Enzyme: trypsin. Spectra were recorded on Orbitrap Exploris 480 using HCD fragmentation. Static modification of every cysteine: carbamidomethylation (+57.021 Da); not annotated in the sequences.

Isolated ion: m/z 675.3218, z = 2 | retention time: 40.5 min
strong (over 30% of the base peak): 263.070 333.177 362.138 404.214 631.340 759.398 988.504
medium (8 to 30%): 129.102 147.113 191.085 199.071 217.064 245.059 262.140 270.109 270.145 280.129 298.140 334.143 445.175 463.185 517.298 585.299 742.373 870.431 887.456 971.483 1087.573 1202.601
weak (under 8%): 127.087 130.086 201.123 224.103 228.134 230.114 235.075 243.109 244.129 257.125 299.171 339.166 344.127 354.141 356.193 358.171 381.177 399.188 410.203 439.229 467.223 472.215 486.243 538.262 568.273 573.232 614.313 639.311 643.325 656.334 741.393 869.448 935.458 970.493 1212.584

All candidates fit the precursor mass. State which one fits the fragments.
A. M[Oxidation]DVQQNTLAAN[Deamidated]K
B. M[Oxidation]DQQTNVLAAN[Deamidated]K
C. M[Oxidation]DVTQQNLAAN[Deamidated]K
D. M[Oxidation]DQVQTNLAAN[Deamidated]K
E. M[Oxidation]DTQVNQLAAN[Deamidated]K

C

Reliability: 99%
Matched peaks: [(147.113, "y1"), (262.140, "y2"), (333.177, "y3"), (404.214, "y4"), (517.298, "y5"), (631.340, "y6"), (759.398, "y7"), (887.456, "y8"), (988.504, "y9"), (1087.573, "y10"), (1202.601, "y11"), (263.070, "b2"), (362.138, "b3"), (463.185, "b4"), (129.102, "y1-H2O"), (130.086, "y1-NH3"), (244.129, "y2-H2O"), (614.313, "y6-NH3"), (742.373, "y7-NH3"), (870.431, "y8-NH3"), (970.493, "y9-H2O"), (971.483, "y9-NH3"), (486.243, "y9-NH3++"), (199.071, "b2-CH4SO"), (245.059, "b2-H2O"), (298.140, "b3-CH4SO"), (344.127, "b3-H2O"), (399.188, "b4-CH4SO"), (445.175, "b4-H2O"), (573.232, "b5-H2O"), (235.075, "a2"), (334.143, "a3"), (643.325, "precursor-CH4SO++"), (201.123, "internal VT"), (228.134, "internal NL"), (230.114, "internal TQ"), (243.109, "internal QN"), (257.125, "internal QQ"), (299.171, "internal NLA"), (356.193, "internal QNL"), (358.171, "internal TQQ"), (472.215, "internal TQQN")]